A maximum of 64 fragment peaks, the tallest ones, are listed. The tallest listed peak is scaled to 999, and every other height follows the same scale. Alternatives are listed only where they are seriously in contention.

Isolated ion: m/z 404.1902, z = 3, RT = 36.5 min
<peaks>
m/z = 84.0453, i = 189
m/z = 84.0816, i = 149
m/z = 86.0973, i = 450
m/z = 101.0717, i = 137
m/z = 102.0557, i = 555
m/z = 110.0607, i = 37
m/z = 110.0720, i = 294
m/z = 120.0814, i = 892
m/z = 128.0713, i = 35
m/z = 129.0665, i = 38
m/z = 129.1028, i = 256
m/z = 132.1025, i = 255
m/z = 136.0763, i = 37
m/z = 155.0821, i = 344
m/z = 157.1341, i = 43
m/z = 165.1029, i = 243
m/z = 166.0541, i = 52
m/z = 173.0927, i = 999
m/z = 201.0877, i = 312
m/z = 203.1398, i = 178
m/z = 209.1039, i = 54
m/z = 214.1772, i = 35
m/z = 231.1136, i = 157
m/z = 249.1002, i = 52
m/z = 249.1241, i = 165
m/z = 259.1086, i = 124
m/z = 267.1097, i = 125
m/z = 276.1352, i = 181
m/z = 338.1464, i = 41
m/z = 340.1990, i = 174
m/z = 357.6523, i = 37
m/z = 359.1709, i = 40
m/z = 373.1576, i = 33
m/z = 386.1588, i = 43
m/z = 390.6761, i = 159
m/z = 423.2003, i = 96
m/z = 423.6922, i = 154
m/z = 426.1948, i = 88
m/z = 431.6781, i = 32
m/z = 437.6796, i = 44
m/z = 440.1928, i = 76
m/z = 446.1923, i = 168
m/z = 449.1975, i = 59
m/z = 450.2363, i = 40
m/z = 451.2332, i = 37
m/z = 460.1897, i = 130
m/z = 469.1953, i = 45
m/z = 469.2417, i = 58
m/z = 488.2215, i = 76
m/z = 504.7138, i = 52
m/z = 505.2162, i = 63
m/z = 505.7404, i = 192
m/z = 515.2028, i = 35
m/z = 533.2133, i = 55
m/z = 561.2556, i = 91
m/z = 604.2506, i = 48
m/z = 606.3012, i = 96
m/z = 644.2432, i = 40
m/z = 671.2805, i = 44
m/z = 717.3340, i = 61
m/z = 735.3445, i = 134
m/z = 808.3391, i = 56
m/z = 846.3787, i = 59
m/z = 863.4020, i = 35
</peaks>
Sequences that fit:
  AEFQEHEHAL [firm]
Monoisotopic mass: 1209.5415 Da | Backbone bonds with an ion: 8 of 9 | Species: Homo sapiens | Neutral mass: 1209.549 Da
Assigned peaks: 84.05 -> Imm-E-H2O, 86.10 -> Imm-L/I, 101.07 -> Imm-Q, 102.06 -> Imm-E, 110.07 -> Imm-H, 120.08 -> Imm-F, 132.10 -> y1, 173.09 -> a2, 201.09 -> b2, 203.14 -> y2, 209.10 -> int(HA), 249.10 -> int(EH-H2O), 267.11 -> int(EH), 276.14 -> int(FQ), 338.15 -> int(EHA), 340.20 -> y3, 359.17 -> y6-H2O(2+), 423.20 -> y7-H2O(2+), 423.69 -> y7-NH3(2+), 451.23 -> y4-H2O, 469.24 -> y4, 504.71 -> b8(2+), 505.22 -> b8(2+) iso1, 505.74 -> y8(2+), 533.21 -> int(EHEH), 561.26 -> y9-H2O(2+), 606.30 -> y5, 717.33 -> y6-H2O, 735.34 -> y6, 846.38 -> y7-NH3, 863.40 -> y7

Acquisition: Sample organism: Homo sapiens. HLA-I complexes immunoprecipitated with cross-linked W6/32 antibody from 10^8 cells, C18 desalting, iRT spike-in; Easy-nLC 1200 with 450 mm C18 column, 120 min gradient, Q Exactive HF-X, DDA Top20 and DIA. The sample: strain: HAP1; material: cultured cells; extract: HLA class I immunopeptides (W6/32 immunoprecipitation). No enzymatic digestion preceded the measurement of these peptides. Fragmentation = HCD.